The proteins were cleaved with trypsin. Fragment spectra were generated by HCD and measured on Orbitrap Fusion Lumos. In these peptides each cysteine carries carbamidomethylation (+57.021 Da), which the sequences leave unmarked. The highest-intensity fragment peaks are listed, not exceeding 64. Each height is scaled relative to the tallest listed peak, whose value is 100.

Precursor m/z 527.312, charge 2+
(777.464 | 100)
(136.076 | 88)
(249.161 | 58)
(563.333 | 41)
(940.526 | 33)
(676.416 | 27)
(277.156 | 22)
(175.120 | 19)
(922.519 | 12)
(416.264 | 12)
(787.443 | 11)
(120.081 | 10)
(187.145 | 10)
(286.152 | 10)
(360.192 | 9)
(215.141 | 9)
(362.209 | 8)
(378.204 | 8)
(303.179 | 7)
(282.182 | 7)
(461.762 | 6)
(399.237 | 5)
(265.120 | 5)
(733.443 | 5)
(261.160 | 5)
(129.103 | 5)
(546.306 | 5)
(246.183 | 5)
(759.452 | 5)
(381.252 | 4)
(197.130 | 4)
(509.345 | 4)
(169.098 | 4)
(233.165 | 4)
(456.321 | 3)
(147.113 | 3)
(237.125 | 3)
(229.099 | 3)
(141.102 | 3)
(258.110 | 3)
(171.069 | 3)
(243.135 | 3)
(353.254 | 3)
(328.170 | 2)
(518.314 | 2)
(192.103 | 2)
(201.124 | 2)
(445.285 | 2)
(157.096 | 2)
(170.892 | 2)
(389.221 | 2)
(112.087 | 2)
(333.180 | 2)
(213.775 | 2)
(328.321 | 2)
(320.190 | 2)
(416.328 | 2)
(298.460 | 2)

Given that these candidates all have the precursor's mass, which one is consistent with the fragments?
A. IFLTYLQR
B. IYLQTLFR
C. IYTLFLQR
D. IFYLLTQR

Choice C, IYTLFLQR. How many b and y ions does each candidate match? 5 for A, 4 for B, 9 for C and 4 for D.

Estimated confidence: very high, 99%
Peak labels: y1 at 175.120; y2 at 303.179; y3 at 416.264; y4 at 563.333; y5 at 676.416; y6 at 777.464; y7 at 940.526; b2 at 277.156; b3 at 378.204; y2-NH3 at 286.152; y3-NH3 at 399.237; y4-NH3 at 546.306; y6-H2O at 759.452; y7-H2O at 922.519; y7-H2O²⁺ at 461.762; b3-H2O at 360.192; a2 at 249.161; int. TL-CO at 187.145; int. TL-H2O at 197.130; int. TL at 215.141; int. LF-CO at 233.165; int. YT-CO at 237.125; int. LF at 261.160; int. YT at 265.120; int. TLF at 362.209; int. FLQ at 389.221; immonium R-NH3 at 112.087; immonium F at 120.081; immonium Y at 136.076